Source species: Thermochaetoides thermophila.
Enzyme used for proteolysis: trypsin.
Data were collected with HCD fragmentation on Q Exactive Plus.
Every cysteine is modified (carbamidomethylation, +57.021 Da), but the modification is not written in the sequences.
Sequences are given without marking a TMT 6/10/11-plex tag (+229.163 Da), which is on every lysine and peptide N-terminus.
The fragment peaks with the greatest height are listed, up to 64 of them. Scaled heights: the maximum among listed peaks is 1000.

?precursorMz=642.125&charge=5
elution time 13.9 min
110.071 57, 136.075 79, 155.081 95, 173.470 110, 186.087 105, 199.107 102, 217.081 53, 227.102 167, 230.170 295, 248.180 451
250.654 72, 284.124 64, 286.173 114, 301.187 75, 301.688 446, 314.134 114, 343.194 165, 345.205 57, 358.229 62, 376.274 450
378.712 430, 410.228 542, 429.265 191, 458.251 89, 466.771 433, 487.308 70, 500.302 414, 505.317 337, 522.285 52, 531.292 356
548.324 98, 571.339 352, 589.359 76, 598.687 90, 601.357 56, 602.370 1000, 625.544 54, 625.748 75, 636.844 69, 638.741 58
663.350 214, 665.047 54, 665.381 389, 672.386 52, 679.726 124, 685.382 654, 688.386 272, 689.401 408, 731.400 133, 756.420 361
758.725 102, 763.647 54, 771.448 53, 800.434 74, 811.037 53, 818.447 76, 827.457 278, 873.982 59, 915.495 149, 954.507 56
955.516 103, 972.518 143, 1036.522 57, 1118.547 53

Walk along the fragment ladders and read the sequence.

Neutral mass 3205.589 Da (precursor m/z 642.125, 5+).

The y ladder begins at 19.018 (water plus a proton) and is read from the C-terminus:
y1 376.274: +357.256 = K(+229.16)
y2 505.317: +129.043 = E
y3 602.370: +97.053 = P
y4 689.401: +87.031 = S
y5 818.447: +129.046 = E
y6 915.495: +97.048 = P
y7 972.518: +57.023 = G
From the final y ion to the whole peptide (MH+): 2234.08 = an unassigned stretch

b ladder as read from the N-terminus, with a proton (1.007) as the base:
b1 358.229: +357.222 = Q with the terminal +229.16
b2 429.265: +71.036 = A
b3 500.302: +71.037 = A
b4 571.339: +71.037 = A
b5 685.382: +114.043 = N
b6 756.420: +71.038 = A
b7 827.457: +71.037 = A
b8 955.516: +128.059 = Q

Joining the ladders at b 955.516 and y 972.518: 1279.57 = an unassigned stretch

That gives QAAANAAQ[gap 1279.57]GPESPEK; these steps do not settle the rest.

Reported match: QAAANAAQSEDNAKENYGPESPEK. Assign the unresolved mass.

The gap of 1279.57 is SEDNAK(tmt)ENY, calculated 1279.588.
Its calculated mass is 3205.610 Da, and the precursor gives 3205.589.

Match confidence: 0.99
Peak annotations: 376.27 is y1, 505.32 is y2, 602.37 is y3, 301.69 is y3^2, 689.40 is y4, 345.21 is y4^2, 818.45 is y5, 915.50 is y6, 458.25 is y6^2, 972.52 is y7, 358.23 is b1, 429.27 is b2, 500.30 is b3, 571.34 is b4, 685.38 is b5, 756.42 is b6, 827.46 is b7, 955.52 is b8, 1036.52 is b16^2, 487.31 is y2-18, 800.43 is y5-18, 954.51 is y7-18, 1118.55 is y8-17, 155.08 is internal GP, 186.09 is internal AN, 199.11 is internal PE-28, 217.08 is internal SE, 227.10 is internal PE, 284.12 is internal GPE, 314.13 is internal PES, 672.39 is internal NAKE, 136.08 is Imm-Y, 230.17 is intact tag